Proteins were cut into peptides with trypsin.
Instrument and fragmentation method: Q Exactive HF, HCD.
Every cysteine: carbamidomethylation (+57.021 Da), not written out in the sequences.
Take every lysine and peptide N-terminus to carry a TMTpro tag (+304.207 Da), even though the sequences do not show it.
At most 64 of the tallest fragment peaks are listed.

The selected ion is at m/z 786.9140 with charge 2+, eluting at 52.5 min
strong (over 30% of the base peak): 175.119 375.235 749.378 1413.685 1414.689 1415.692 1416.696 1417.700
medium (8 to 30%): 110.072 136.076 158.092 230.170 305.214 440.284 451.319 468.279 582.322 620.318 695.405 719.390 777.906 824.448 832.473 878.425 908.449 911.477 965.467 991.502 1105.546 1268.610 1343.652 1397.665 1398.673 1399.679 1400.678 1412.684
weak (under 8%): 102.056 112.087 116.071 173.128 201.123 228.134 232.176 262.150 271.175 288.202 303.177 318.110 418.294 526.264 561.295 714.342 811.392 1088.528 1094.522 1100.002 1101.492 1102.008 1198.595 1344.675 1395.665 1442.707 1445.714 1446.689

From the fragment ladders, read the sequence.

The precursor at m/z 786.9140 with charge 2+ has a neutral mass of 1571.813 Da.

y series, reading in from the C-terminus, initial value water plus a proton (19.018):
y1 175.119: +156.101 = R
y2 288.202: +113.083 = L/I
y3 375.235: +87.033 = S
y? 561.295: +186.060 = possibly W, or A + D, or E + G
y? 749.378: +188.083 = possibly S + T
y? 878.425: +129.047 = E
y? 991.502: +113.077 = L/I
y? 1105.546: +114.044 = N
Last y -> MH+ (whole peptide): 467.27 = Y with the terminal +304.21

b-ion series, N-terminus onward, starting at 1.007 (a proton):
b1 468.279: +467.272 = Y with the terminal +304.21
b2 582.322: +114.043 = N
b3 695.405: +113.083 = L/I
b4 824.448: +129.043 = E
b5 911.477: +87.029 = S
b? 1198.595: +287.118 = possibly T + W
Beyond the last b ion, up to the whole peptide (MH+, less water): 356.22 = a gap, left open

Between the cleavages of b 911.477 and y 561.295, by the precursor mass: 101.06 = T

Reading, N- to C-terminus: YNLEST[186.060 Da]SLR (unresolved stretches are given as masses). Mass does not tell L from I, so L stands for either.

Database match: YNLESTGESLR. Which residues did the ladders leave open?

Gap 186.060 -> GE (186.064)
Its calculated mass is 1571.812 Da, and the precursor gives 1571.813.

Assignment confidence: 99%
Identified fragments:
y1: 175.12
y7: 749.38
y3: 375.24
intact tag: 305.21
y10: 1105.55
b4: 824.45
b1: 468.28
b2: 582.32
b3: 695.41
y1-NH3: 158.09
a1: 440.28
b9-NH3: 1268.61
y9: 991.50
imm Y: 136.08
y8: 878.43
b5: 911.48
p-H2O++: 777.91
imm R-NH3: 112.09
imm E: 102.06
b8: 1198.60
y10-NH3: 1088.53
y5: 561.30
y2: 288.20
y2-NH3: 271.18